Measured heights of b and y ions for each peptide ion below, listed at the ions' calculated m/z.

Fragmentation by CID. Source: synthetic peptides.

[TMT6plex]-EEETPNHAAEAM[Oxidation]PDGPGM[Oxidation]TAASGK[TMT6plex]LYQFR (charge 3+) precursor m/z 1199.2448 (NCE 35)
    (569.272 22) [b8++]
    (617.298 44) [b3]
    (669.312 22) [b10++]
    (704.831 22) [b11++]
    (718.346 44) [b4]
    (778.348 44) [b12++]
    (884.388 67) [b14++]
    (886.472 22) [y14++]
    (914.982 1000) [y15++]
    (929.441 22) [b6]
    (989.936 22) [b17++]
    (1021.022 89) [y17++]
    (1066.500 44) [b7]
    (1094.540 44) [y18++]
    (1113.978 22) [b19++]
    (1130.059 67) [y19++]
    (1137.537 67) [b8]
    (1140.673 22) [y7]
    (1149.496 22) [b20++]
    (1227.705 22) [y8]
    (1337.617 67) [b10]
    (1408.654 67) [b11]
    (1439.694 67) [y25++]
    (1490.218 67) [y26++]
    (1492.213 67) [b25++]
    (1555.690 89) [b12]
    (1711.308 22) [b28++]
    (1767.769 355) [b14]
    (1828.958 67) [y15]

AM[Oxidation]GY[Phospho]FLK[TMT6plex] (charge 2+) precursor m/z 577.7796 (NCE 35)
    (219.080 120) [b2]
    (276.101 40) [b3]
    (376.276 1000) [y1]
    (468.743 110) [y5++]
    (489.360 320) [y2]
    (519.131 340) [b4]
    (542.261 170) [y6++]
    (636.428 530) [y3]
    (666.199 120) [b5]
    (779.283 340) [b6]
    (879.458 100) [y4]
    (936.479 900) [y5]

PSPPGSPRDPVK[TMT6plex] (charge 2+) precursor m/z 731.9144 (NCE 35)
    (376.276 40) [y1]
    (514.309 10) [y7++]
    (523.251 10) [b6]
    (542.819 20) [y8++]
    (572.397 440) [y3]
    (591.346 30) [y9++]
    (639.872 1000) [y10++]
    (683.388 100) [y11++]
    (687.424 50) [y4]
    (776.405 20) [b8]
    (891.432 330) [b9]
    (940.578 10) [y6]
    (1087.553 10) [b11]
    (1181.684 30) [y9]

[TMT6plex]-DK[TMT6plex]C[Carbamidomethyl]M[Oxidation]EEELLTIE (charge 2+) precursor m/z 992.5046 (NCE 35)
    (345.197 73) [b1]
    (634.307 73) [b6++]
    (698.828 390) [b7++]
    (702.455 24) [b2]
    (755.370 1000) [b8++]
    (811.912 976) [b9++]
    (862.486 951) [b3]
    (918.978 146) [b11++]
    (975.488 49) [y8]
    (1267.606 24) [b6]
    (1396.649 49) [b7]
    (1509.733 49) [b8]
    (1622.817 49) [b9]
    (1639.812 49) [y11]

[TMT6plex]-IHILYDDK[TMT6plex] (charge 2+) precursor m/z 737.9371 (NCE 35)
    (343.254 100) [b1]
    (376.276 220) [y1]
    (480.313 140) [b2]
    (491.303 160) [y2]
    (492.789 140) [b6++]
    (566.814 30) [y7++]
    (593.397 120) [b3]
    (606.330 60) [y3]
    (706.481 1000) [b4]
    (769.393 110) [y4]
    (869.545 30) [b5]
    (882.477 190) [y5]
    (984.572 130) [b6]
    (995.561 80) [y6]
    (1099.599 120) [b7]
    (1132.620 130) [y7]

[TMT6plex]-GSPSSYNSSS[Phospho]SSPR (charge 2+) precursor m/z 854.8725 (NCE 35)
    (272.172 460) [y2]
    (287.192 140) [b1]
    (359.204 320) [y3]
    (374.224 530) [b2]
    (394.153 40) [y7++]
    (446.236 1000) [y4]
    (451.174 50) [y8++]
    (471.276 210) [b3]
    (532.706 90) [y9++]
    (558.308 150) [b4]
    (576.222 110) [y10++]
    (613.234 150) [y5]
    (619.738 100) [y11++]
    (645.341 240) [b5]
    (668.264 40) [y12++]
    (700.266 70) [y6]
    (711.780 70) [y13++]
    (787.298 250) [y7]
    (808.404 1000) [b6]
    (901.341 210) [y8]
    (922.447 310) [b7]
    (1009.479 210) [b8]
    (1064.404 120) [y9]
    (1096.511 160) [b9]
    (1151.437 90) [y10]
    (1238.469 370) [y11]
    (1263.509 50) [b10]
    (1335.521 250) [y12]
    (1350.541 40) [b11]
    (1422.553 80) [y13]
    (1437.573 120) [b12]
    (1534.626 90) [b13]